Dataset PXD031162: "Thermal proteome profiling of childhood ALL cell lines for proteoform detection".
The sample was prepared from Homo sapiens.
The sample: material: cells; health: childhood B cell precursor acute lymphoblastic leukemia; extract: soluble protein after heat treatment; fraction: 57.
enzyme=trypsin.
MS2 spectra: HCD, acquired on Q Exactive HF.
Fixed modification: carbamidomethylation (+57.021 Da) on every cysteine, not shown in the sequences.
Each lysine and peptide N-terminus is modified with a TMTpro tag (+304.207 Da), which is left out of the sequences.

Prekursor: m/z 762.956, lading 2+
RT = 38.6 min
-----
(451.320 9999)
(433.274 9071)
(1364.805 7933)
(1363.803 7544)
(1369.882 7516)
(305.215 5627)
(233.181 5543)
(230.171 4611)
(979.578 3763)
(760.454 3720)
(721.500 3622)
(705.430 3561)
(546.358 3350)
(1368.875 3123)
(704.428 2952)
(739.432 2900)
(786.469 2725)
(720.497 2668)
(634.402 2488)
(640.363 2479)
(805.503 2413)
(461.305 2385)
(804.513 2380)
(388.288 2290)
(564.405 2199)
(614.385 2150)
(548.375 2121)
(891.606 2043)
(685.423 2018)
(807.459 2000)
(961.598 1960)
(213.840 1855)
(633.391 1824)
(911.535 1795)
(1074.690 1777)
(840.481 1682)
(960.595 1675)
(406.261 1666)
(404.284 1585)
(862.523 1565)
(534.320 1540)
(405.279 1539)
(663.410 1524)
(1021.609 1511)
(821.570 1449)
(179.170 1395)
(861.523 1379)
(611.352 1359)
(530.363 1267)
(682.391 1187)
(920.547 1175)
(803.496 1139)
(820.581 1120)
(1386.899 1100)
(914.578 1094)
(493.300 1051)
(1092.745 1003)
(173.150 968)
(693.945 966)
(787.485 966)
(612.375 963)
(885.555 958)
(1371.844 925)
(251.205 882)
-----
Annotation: y_1 +K at 451.32 | y_2 +Y at 614.39 | y_3 +A at 685.42 | y_4 +T at 786.47 | b_1 +T at 406.26 | b_2 +S at 493.30 | b_3 +F at 640.36 | b_4 +V at 739.43 | b_5 +T at 840.48 | a_3 at 612.38 | cleaved tag at 305.22
Putative peptide: TSFVTAYK (fairly high, 90%)
PTMs: only the fixed ones
Calculated mass: 1523.8845 Da
Matched intensity: 20%
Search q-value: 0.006
Neutral mass: 1523.897 Da
Order not fixed by the main ion series: none